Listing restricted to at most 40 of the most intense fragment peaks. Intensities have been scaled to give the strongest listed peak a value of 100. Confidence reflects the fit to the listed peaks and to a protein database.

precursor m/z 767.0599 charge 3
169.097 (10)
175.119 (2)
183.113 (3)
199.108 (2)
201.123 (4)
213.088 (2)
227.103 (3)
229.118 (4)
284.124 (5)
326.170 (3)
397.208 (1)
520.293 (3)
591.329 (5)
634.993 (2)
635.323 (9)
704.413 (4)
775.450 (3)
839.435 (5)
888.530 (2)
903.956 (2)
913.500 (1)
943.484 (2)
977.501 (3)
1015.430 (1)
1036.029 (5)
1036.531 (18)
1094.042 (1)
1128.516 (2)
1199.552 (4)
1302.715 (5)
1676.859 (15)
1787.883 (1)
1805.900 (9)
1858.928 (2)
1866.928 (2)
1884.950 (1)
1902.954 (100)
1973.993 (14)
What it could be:
  LDPAPEGTTDREELALAMTLR: almost certain
Modified residues: none; Elemental formula: C97H163N27O35S; Calculated mass: 2298.1526 Da; Cleavages seen: 12 of 20; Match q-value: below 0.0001; Protein's organism: Sordaria macrospora; Observed mass: 2298.158 Da
Annotation: internal PA = 169.097, y(1) = 175.119, internal PE-CO = 199.108, a(2) = 201.123, internal DP = 213.088, internal PE = 227.103, b(2) = 229.118, internal DPA = 284.124, b(3) = 326.170, b(4) = 397.208, y(4) = 520.293, y(5) = 591.329, y(6) = 704.413, y(7) = 775.450, y(8) = 888.530, y(19) 2+ = 1036.029, y(11) = 1302.715, y(15) = 1676.859, y(16)-H2O = 1787.883, y(16) = 1805.900, y(17)-H2O = 1884.950, y(17) = 1902.954, y(18) = 1973.993

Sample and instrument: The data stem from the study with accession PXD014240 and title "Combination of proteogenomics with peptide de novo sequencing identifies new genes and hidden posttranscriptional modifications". The analysed material came from Sordaria macrospora. Recorded for this sample: strain: R19027 (wild type); genotype: wild type; genome: PRJNA391581; material: mycelium; time: 7 days; medium: BMM liquid medium; method: trypsin digestion, pH 8. Cleavage enzyme: trypsin.